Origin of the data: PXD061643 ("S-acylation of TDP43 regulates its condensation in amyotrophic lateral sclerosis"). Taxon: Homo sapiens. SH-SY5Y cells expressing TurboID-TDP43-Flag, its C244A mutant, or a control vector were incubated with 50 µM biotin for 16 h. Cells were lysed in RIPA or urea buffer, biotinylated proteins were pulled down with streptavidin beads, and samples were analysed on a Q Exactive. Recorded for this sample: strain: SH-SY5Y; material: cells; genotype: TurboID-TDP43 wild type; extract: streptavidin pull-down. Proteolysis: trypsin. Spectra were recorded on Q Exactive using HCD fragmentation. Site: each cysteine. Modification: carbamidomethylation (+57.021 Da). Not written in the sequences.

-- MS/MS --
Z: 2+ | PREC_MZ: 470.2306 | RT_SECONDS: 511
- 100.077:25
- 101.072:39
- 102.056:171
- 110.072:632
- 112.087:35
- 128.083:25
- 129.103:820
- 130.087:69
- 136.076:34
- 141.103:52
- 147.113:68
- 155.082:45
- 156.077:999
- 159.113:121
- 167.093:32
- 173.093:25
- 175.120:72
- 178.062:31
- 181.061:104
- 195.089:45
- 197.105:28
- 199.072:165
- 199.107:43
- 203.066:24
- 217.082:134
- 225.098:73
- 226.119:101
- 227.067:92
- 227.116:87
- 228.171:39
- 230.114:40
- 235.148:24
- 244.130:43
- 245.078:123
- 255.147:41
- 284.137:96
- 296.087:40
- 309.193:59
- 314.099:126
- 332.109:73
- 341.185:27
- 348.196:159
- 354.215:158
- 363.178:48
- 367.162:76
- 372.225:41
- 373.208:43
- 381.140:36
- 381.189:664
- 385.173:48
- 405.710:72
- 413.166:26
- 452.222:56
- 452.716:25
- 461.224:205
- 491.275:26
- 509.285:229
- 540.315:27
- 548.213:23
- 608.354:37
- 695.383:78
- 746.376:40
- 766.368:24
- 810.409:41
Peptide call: EDSVKPGAH, probability 0.99
Elemental formula: C39H62N12O15
Calculated monoisotopic mass: 938.4458 Da
Backbone bonds with an ion: 8 of 8
From protein: Heterogeneous nuclear ribonucleoprotein A3 (HNRNPA3, P51991)
Protein's organism: Homo sapiens
Order taken from the database: none
Peak assignments:
156.077	y1
227.116	y2
284.137	y3
381.189	y4
509.285	y5
255.147	y5^2
608.354	y6
695.383	y7
348.196	y7^2
810.409	y8
405.710	y8^2
245.078	b2
332.109	b3
363.178	y4-18
227.067	b2-18
314.099	b3-18
413.166	b4-18
766.368	b8-18
102.056	a1
217.082	a2
461.224	precursor-18^2
155.082	internal PG
203.066	internal DS
226.119	internal PGA
228.171	internal VK
354.215	internal KPGA
110.072	Imm-H